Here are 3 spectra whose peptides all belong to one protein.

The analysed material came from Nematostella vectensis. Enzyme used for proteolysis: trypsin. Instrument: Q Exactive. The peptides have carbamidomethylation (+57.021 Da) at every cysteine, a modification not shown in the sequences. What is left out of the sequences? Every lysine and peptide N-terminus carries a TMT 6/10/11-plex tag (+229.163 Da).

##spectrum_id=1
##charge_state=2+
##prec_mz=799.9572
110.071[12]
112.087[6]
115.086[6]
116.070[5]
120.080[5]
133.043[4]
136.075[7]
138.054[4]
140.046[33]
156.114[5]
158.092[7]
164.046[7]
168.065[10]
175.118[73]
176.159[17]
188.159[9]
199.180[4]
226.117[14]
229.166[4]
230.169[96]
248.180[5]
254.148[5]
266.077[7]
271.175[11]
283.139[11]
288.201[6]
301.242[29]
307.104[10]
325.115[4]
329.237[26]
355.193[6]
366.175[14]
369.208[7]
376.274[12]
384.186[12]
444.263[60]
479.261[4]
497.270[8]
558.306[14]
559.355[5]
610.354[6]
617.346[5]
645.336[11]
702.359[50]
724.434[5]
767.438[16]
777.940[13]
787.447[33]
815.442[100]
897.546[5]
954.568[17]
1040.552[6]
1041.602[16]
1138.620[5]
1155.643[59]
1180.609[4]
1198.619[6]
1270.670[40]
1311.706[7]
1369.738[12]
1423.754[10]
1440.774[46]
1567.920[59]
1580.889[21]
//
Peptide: VDNSGIPQGTLIR (near certain, 99%)
Peak labels: [(112.087, "imm R-NH3"), (158.092, "y1-NH3"), (175.118, "y1"), (226.117, "int(PQ)"), (230.169, "whole tag"), (271.175, "y2-NH3"), (283.139, "int(PQG)"), (288.201, "y2"), (301.242, "a1"), (329.237, "b1"), (384.186, "int(PQGT)"), (444.263, "b2"), (497.270, "int(PQGTL)"), (558.306, "b3"), (559.355, "y5"), (610.354, "int(PQGTLI)"), (617.346, "a4"), (645.336, "b4"), (702.359, "b5"), (767.438, "y7-NH3"), (787.447, "a6"), (815.442, "b6"), (897.546, "y8"), (954.568, "y9"), (1040.552, "b8"), (1041.602, "y10"), (1138.620, "y11-NH3"), (1155.643, "y11"), (1180.609, "b10-H2O"), (1198.619, "b10"), (1270.670, "y12"), (1311.706, "b11")]

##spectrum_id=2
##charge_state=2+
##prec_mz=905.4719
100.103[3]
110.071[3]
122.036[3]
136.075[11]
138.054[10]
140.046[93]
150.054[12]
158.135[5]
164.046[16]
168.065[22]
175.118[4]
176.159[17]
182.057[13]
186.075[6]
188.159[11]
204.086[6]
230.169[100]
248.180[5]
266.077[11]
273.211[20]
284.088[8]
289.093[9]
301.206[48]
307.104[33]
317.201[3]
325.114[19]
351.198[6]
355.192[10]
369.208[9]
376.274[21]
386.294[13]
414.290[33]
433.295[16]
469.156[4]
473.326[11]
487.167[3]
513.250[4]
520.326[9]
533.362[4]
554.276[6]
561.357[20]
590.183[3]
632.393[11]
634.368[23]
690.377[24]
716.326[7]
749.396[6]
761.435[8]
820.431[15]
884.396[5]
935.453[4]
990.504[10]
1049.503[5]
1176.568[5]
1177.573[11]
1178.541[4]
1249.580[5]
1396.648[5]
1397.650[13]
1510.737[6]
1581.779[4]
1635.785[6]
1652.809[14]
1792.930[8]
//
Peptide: AIFAENDADNSGK (near certain, 99%)
Peak labels: [(230.169, "whole tag"), (273.211, "a1"), (301.206, "b1"), (376.274, "y1"), (386.294, "a2"), (414.290, "b2"), (433.295, "y2"), (520.326, "y3"), (533.362, "a3"), (561.357, "b3"), (632.393, "b4"), (634.368, "y4"), (749.396, "y5"), (761.435, "b5"), (820.431, "y6"), (935.453, "y7"), (990.504, "b7"), (1049.503, "y8"), (1176.568, "b9"), (1178.541, "y9"), (1249.580, "y10"), (1396.648, "y11")]

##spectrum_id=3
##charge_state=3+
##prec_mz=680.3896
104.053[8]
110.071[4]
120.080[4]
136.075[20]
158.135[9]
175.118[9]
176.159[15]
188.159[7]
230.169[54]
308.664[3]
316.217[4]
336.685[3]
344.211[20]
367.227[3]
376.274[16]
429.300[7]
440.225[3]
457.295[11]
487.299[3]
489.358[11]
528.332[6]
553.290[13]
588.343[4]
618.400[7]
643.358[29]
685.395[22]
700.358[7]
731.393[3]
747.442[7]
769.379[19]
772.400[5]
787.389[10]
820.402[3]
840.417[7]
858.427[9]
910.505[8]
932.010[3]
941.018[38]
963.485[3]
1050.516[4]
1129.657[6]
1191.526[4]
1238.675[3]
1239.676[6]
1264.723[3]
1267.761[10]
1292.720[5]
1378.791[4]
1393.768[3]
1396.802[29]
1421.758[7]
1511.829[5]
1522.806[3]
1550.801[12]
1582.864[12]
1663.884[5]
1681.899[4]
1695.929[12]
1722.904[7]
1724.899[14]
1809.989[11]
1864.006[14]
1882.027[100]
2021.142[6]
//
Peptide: NIADEKYEELK (near certain, 99%)
Peak labels: [(136.075, "imm Y"), (230.169, "whole tag"), (316.217, "a1"), (344.211, "b1"), (376.274, "y1"), (429.300, "a2"), (457.295, "b2"), (489.358, "y2"), (528.332, "b3"), (618.400, "y3"), (643.358, "b4"), (747.442, "y4"), (772.400, "b5"), (910.505, "y5"), (1129.657, "b6"), (1264.723, "a7"), (1267.761, "y6"), (1292.720, "b7"), (1378.791, "y7-H2O"), (1393.768, "a8"), (1396.802, "y7"), (1421.758, "b8"), (1511.829, "y8"), (1522.806, "a9"), (1550.801, "b9"), (1582.864, "y9"), (1663.884, "b10")]

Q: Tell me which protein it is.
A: EF-hand domain-containing family member C2 (NEMVEDRAFT_v1g193638, A7SUE4).

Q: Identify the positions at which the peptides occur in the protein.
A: VDNSGIPQGTLIR (120-132), NIADEKYEELK (544-554), AIFAENDADNSGK (555-567).

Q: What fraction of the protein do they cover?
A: 5% of the protein: 37 of 736 residues.